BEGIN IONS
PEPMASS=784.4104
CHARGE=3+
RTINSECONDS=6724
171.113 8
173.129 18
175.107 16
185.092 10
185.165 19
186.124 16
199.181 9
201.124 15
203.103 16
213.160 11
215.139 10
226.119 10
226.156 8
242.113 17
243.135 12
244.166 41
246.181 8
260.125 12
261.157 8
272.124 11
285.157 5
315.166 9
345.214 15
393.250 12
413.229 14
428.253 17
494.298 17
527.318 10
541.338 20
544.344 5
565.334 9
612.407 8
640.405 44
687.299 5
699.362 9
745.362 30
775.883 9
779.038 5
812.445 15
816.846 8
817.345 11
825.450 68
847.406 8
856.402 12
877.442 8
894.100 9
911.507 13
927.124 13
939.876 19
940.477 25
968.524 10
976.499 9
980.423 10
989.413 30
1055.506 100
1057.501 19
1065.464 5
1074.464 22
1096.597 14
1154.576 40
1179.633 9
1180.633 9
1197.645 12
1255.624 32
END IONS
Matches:
#1 GKEILVGDVGQTVDDPYATFVK (99%)
PTMs: none | Molecular formula: C106H167N25O35 | Mass error: +1.6 ppm | Intensity explained: 60% | Bonds covered: 16 of 21 | Measured neutral mass: 2350.209 Da
Peaks accounted for:
173.129	internal TV-CO
185.165	internal LV-CO
186.124	b2
201.124	internal TV
213.160	internal LV
215.139	internal EI-CO
243.135	internal EI
246.181	y2
272.124	internal VGD
285.157	internal VGQ
315.166	b3
393.250	y3
413.229	y7^2
428.253	b4
494.298	y4
541.338	b5
565.334	y5
612.407	a6
640.405	b6
812.445	b8
825.450	y7
847.406	y16-H2O^2
856.402	y16^2
911.507	b9
940.477	y8
1055.506	y9
1096.597	b11
1154.576	y10
1179.633	b12-H2O
1180.633	b12-NH3
1197.645	b12
1255.624	y11

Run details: The sample under study is from Homo sapiens. Sample conditions: material: glioblastoma cell line cells. The spectra were recorded with HCD fragmentation.